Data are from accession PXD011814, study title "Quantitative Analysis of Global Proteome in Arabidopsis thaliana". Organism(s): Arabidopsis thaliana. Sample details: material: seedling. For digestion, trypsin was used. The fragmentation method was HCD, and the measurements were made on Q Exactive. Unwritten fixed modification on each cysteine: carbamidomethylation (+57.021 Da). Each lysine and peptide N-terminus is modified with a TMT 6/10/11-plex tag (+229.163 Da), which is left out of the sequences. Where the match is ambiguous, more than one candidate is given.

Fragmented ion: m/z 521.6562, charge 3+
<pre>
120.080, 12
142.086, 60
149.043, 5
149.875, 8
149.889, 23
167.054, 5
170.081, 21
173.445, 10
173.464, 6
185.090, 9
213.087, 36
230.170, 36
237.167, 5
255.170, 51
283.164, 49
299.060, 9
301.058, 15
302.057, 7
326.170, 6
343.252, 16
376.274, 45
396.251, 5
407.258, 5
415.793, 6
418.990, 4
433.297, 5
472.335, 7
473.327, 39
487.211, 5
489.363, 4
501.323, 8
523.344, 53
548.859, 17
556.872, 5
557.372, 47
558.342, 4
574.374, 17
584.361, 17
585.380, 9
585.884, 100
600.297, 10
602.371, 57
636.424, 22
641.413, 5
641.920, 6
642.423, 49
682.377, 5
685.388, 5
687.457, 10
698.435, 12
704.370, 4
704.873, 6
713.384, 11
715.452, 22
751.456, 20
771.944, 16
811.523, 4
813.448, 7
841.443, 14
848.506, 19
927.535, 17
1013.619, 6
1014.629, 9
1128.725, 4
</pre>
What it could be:
#1 LTGTIPDIFK, 0.99
Molecular formula: C68[13C]8H125N13[15N]2O19
Error: -1.1 ppm
Bond coverage: 8 of 9
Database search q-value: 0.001
Observed mass: 1561.947 Da
Stretches of unproven order: T2-G3
What each peak is: 602.37: b4 | 523.34: y2 | 376.27: y1 | 473.33: a3 | 230.17: tag ion | 715.45: b5 | 636.42: y3 | 751.46: y4 | 848.51: y5 | 584.36: b4-H2O | 927.54: b7 | 574.37: a4 | 343.25: b1 | 120.08: imm F | 687.46: a5 | 501.32: b3 | 326.17: internal IPD